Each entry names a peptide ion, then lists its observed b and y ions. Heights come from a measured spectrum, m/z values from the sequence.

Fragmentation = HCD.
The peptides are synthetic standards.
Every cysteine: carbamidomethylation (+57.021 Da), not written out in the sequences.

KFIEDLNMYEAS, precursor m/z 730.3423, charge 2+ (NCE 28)
106.050 [18.2] <y1>
177.087 [37.9] <y2>
276.171 [4.8] <b2>
306.130 [7.6] <y3>
373.708 [2.2] <b6++>
389.255 [9.3] <b3>
430.729 [5.5] <b7++>
469.193 [5.6] <y4>
496.250 [9.9] <b8++>
518.297 [6.0] <b4>
577.781 [5.9] <b9++>
633.324 [7.6] <b5>
642.302 [5.5] <b10++>
746.408 [11.9] <b6>
860.451 [50.1] <b7>
991.492 [100.0] <b8>
1154.555 [31.1] <b9>
1283.598 [21.6] <b10>

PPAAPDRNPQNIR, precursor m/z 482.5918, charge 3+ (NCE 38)
175.119 [25.2] <y1>
195.113 [4.2] <b2>
266.150 [2.9] <b3>
288.203 [3.0] <y2>
314.182 [2.2] <y5++>
337.187 [3.9] <b4>
402.246 [2.9] <y3>
449.254 [27.6] <y7++>
555.294 [32.1] <y9++>
590.813 [35.9] <y10++>
626.331 [72.9] <y11++>
627.357 [18.8] <y5>
674.858 [100.0] <y12++>
741.400 [6.8] <y6>

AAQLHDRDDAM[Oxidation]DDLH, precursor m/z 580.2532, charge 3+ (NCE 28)
143.081 [22.6] <b2>
156.077 [98.3] <y1>
269.161 [66.8] <y2>
271.140 [43.4] <b3>
323.629 [0.6] <y5++>
359.147 [1.3] <y6++>
384.188 [4.6] <y3>
384.224 [5.9] <b4>
396.709 [2.6] <b7++>
454.223 [6.0] <b8++>
499.215 [4.8] <y4>
511.736 [22.7] <b9++>
521.283 [5.9] <b5>
547.255 [8.3] <b10++>
552.225 [7.5] <y9++>
609.738 [25.2] <y10++>
620.772 [6.8] <b11++>
636.310 [3.0] <b6>
678.268 [81.3] <y11++>
717.287 [8.3] <y6>
734.810 [56.2] <y12++>
735.799 [100.0] <b13++>
792.341 [15.1] <b14++>
798.839 [21.2] <y13++>
832.314 [2.7] <y7>
834.358 [3.8] <y14++>
907.438 [0.8] <b8>
947.341 [0.9] <y8>
1022.465 [1.7] <b9>
1093.502 [1.2] <b10>
1103.442 [1.1] <y9>
1470.591 [0.8] <b13>

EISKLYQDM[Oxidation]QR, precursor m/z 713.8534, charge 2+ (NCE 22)
450.213 [63.6] <y3>
458.261 [13.9] <b4>
549.274 [10.8] <y8++>
565.240 [12.4] <y4>
571.345 [39.4] <b5>
592.790 [99.6] <y9++>
649.332 [20.2] <y10++>
734.408 [15.8] <b6>
856.362 [100.0] <y6>
969.446 [85.5] <y7>
977.494 [35.3] <b8>
1184.573 [11.7] <y9>

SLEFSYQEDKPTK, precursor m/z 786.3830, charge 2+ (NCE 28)
147.113 [17.0] <y1>
201.123 [93.3] <b2>
248.160 [6.5] <y2>
330.166 [85.2] <b3>
345.213 [82.5] <y3>
473.308 [47.3] <y4>
477.234 [16.2] <b4>
548.269 [12.4] <y9++>
564.266 [13.5] <b5>
588.335 [15.1] <y5>
621.804 [69.8] <y10++>
686.325 [100.0] <y11++>
717.378 [29.1] <y6>
742.867 [5.0] <y12++>
845.436 [35.4] <y7>
855.388 [5.8] <b7>
1008.500 [52.7] <y8>
1095.532 [92.9] <y9>
1099.458 [6.1] <b9>
1227.553 [4.1] <b10>
1242.600 [56.5] <y10>
1371.643 [28.2] <y11>

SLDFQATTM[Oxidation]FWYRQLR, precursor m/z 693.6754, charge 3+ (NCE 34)
175.119 [42.1] <y1>
201.123 [93.0] <b2>
288.203 [3.6] <y2>
316.150 [100.0] <b3>
416.262 [8.8] <y3>
461.256 [3.7] <y6++>
463.219 [6.0] <b4>
534.791 [9.1] <y7++>
572.363 [2.1] <y4>
591.277 [3.0] <b5>
608.308 [3.0] <y8++>
658.832 [8.4] <y9++>
709.356 [31.4] <y10++>
735.426 [2.1] <y5>
744.874 [73.1] <y11++>
808.904 [42.6] <y12++>
882.438 [28.8] <y13++>
921.505 [1.6] <y6>
939.951 [47.1] <y14++>

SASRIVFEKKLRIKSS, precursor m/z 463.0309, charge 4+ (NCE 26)
106.050 [13.2] <y1>
159.076 [10.2] <b2>
193.082 [2.9] <y2>
258.150 [4.0] <b5++>
307.685 [3.3] <b6++>
320.550 [1.4] <y8+++>
402.210 [3.4] <b4>
412.587 [9.4] <y10+++>
445.740 [1.6] <b8++>
480.322 [13.4] <y8++>
515.294 [11.7] <b5>
535.338 [2.4] <y13+++>
544.843 [10.0] <y9++>
553.014 [6.4] <b14+++>
564.349 [100.0] <y14+++>
582.025 [5.7] <b15+++>
588.028 [50.2] <y15+++>
614.362 [9.6] <b6>
618.377 [40.2] <y10++>
667.911 [2.8] <y11++>

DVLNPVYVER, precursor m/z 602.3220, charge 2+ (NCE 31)
175.119 [4.7] <y1>
215.103 [37.3] <b2>
304.162 [2.9] <y2>
328.187 [10.9] <b3>
381.711 [20.3] <y6++>
403.230 [3.9] <y3>
438.732 [1.8] <y7++>
442.230 [2.9] <b4>
539.282 [0.4] <b5>
566.293 [15.5] <y4>
665.362 [6.0] <y5>
762.414 [100.0] <y6>
876.457 [39.4] <y7>
989.541 [16.1] <y8>

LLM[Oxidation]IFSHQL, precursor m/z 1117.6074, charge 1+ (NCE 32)
227.175 [27.0] <b2>
260.160 [22.9] <y2>
374.211 [66.2] <b3>
397.219 [100.0] <y3>
484.251 [65.9] <y4>
487.295 [22.5] <b4>
631.320 [38.1] <y5>
858.454 [22.9] <b7>

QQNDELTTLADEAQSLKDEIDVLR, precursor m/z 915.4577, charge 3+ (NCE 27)
175.119 [3.8] <y1>
257.124 [16.6] <b2>
288.203 [1.9] <y2>
371.167 [2.0] <b3>
387.271 [11.2] <y3>
486.194 [1.3] <b4>
494.277 [1.8] <y8++>
502.298 [2.7] <y4>
550.819 [1.0] <y9++>
594.335 [4.5] <y10++>
615.237 [2.8] <b5>
615.382 [3.1] <y5>
658.364 [2.7] <y11++>
693.883 [7.0] <y12++>
728.321 [2.7] <b6>
744.425 [3.8] <y6>
758.404 [10.0] <y13++>
815.918 [18.8] <y14++>
829.369 [0.6] <b7>
851.436 [53.9] <y15++>
859.452 [9.4] <y7>
907.978 [36.0] <y16++>
943.461 [0.6] <b17++>
958.502 [59.8] <y17++>
987.547 [8.6] <y8>
1009.026 [100.0] <y18++>
1043.500 [1.3] <b9>
1065.568 [52.5] <y19++>
1100.631 [2.7] <y9>
1130.089 [19.8] <y20++>
1187.603 [15.9] <y21++>
1244.624 [28.7] <y22++>
1285.627 [0.7] <b23++>
1308.654 [1.0] <y23++>
1315.722 [2.8] <y11>
1386.759 [2.3] <y12>
1515.801 [1.7] <y13>
1630.828 [1.8] <y14>
1701.865 [1.7] <y15>

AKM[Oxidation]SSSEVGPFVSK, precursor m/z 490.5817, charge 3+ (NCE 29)
147.113 [18.7] <y1>
200.139 [6.8] <b2>
234.145 [22.7] <y2>
289.171 [29.1] <y5++>
317.682 [13.6] <y6++>
333.213 [16.8] <y3>
347.175 [2.3] <b3>
367.216 [2.3] <y7++>
369.160 [7.3] <b7++>
418.695 [1.7] <b8++>
434.207 [1.9] <b4>
480.282 [22.8] <y4>
521.239 [6.1] <b5>
577.334 [48.1] <y5>
608.271 [9.3] <b6>
634.356 [100.0] <y6>
733.424 [31.2] <y7>
737.313 [43.2] <b7>
836.382 [2.2] <b8>
862.467 [1.8] <y8>

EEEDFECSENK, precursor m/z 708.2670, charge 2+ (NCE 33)
147.113 [15.7] <y1>
259.092 [50.6] <b2>
261.156 [58.3] <y2>
383.655 [1.1] <y6++>
388.135 [4.4] <b3>
390.198 [17.6] <y3>
457.190 [8.3] <y7++>
477.230 [62.1] <y4>
637.261 [100.0] <y5>
650.230 [2.8] <b5>
766.304 [85.4] <y6>
779.273 [1.3] <b6>
913.372 [54.0] <y7>
1028.399 [48.4] <y8>
1157.442 [38.3] <y9>
1286.484 [2.7] <y10>